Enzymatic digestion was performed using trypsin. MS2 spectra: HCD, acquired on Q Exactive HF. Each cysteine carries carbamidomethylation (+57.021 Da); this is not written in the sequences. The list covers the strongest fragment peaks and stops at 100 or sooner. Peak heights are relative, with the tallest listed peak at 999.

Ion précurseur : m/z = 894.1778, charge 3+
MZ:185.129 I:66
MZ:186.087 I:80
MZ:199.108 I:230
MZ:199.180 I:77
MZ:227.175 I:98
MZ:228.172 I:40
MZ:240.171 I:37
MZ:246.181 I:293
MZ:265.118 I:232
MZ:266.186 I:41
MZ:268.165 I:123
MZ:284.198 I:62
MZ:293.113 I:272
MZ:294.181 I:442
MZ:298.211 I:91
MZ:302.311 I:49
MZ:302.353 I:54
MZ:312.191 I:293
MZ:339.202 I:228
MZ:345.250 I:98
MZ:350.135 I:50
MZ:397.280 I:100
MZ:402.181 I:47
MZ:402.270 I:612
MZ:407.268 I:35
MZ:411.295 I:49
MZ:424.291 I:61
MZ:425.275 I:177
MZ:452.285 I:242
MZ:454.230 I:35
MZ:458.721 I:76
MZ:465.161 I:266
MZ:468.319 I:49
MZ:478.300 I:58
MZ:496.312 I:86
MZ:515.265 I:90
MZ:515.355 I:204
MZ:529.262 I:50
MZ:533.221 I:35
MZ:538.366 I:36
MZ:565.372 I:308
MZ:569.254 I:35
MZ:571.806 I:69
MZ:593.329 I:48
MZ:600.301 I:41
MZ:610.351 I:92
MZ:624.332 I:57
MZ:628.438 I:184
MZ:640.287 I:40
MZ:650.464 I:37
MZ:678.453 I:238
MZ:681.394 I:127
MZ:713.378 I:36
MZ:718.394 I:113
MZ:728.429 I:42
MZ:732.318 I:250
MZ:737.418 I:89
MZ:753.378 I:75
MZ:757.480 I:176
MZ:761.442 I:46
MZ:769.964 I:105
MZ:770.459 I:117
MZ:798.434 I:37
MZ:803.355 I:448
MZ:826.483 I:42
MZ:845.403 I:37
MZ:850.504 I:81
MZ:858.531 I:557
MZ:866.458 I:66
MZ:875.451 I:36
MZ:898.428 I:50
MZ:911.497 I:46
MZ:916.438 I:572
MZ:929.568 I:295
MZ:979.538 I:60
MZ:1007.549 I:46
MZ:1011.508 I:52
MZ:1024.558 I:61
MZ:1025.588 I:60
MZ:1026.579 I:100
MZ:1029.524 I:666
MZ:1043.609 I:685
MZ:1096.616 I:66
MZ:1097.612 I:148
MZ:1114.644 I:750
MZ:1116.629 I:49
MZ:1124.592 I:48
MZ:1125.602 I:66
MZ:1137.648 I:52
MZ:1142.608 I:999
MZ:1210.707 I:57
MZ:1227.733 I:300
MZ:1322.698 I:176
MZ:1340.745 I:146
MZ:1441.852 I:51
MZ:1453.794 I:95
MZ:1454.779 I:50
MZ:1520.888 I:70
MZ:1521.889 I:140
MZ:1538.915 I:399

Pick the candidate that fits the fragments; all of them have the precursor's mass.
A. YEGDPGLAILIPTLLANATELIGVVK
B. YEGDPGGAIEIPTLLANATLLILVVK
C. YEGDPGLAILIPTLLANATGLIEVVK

Selected: A, YEGDPGLAILIPTLLANATELIGVVK. Matched b and y ions: 23 for A, 5 for B and 20 for C.

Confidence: 99%
Labelled peaks: y2 246.181, y3 345.250, y4 402.270, y5 515.355, y6 628.438, y7 757.480, y8 858.531, y9 929.568, y10 1043.609, y11 1114.644, y12 1227.733, y14 1441.852, y15 1538.915, y15(2+) 769.964, b2 293.113, b3 350.135, b4 465.161, b7 732.318, b8 803.355, b9 916.438, b10 1029.524, b11 1142.608, b14 1453.794, y2-H2O 228.172, y10-NH3 1026.579, y11-NH3 1097.612, y12-NH3 1210.707, y15-NH3 1521.889, y15-NH3(2+) 761.442, b9-H2O 898.428, b10-H2O 1011.508, b11-H2O 1124.592, b13-H2O 1322.698, a2 265.118, LA internal 185.129, AN internal 186.087, PT internal 199.108, IL-CO internal 199.180, IL internal 227.175, PGL internal 268.165, LIG internal 284.198, IPT-H2O internal 294.181, LAI internal 298.211, IPT internal 312.191, PGLA internal 339.202, LAIL internal 411.295, LIPT internal 425.275, PGLAI internal 452.285, PTLLA internal 496.312, PGLAIL internal 565.372, PTLLAN internal 610.351, y15(2+) isotope 770.459, b11-H2O isotope 1125.602